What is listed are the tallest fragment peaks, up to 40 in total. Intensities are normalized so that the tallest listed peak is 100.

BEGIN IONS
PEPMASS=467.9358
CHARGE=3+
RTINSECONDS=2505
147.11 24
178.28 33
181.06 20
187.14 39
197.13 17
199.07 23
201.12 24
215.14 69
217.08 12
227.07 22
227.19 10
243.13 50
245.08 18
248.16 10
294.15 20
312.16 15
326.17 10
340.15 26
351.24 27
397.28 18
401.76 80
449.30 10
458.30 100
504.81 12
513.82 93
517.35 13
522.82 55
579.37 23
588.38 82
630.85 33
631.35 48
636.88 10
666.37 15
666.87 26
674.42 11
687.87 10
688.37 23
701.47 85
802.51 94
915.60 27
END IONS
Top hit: EDLELTLARLTK (99%)
Modified residues: none | Formula: C61H108N16O21 | Calculated monoisotopic mass: 1400.7875 Da | Mass error: -1.4 ppm | Intensity explained: 74% | Bond coverage: 10 of 11 | Source protein: Calcium and integrin-binding family member 2 (CIB2, O75838) | Position in protein: 126-137 | Precursor neutral mass: 1400.786 Da | Residues whose order the peaks leave open: R9-L10
Interpreted peaks: {"y1+": 147.11, "internal LT-CO": 187.14, "internal LT-H2O": 197.13, "internal LT": 215.14, "a2+": 217.08, "b2-H2O+": 227.07, "internal LE": 243.13, "b2+": 245.08, "y2+": 248.16, "b3-H2O+": 340.15, "y6++": 351.24, "y7++": 401.76, "y8-H2O++": 449.30, "y8++": 458.30, "y9-H2O++": 513.82, "y4+": 517.35, "y9++": 522.82, "y10++": 579.37, "y5+": 588.38, "y11++": 636.88, "y6+": 701.47, "y7+": 802.51, "y8+": 915.60}

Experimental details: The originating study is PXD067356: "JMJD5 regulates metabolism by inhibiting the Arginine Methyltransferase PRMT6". The study's record names Homo sapiens and Mus musculus. Sample conditions: genotype: JMJD5 catalytically dead mutant. Digestion of the proteins employed trypsin. The fragmentation method was HCD, and the measurements were made on Orbitrap Fusion Lumos.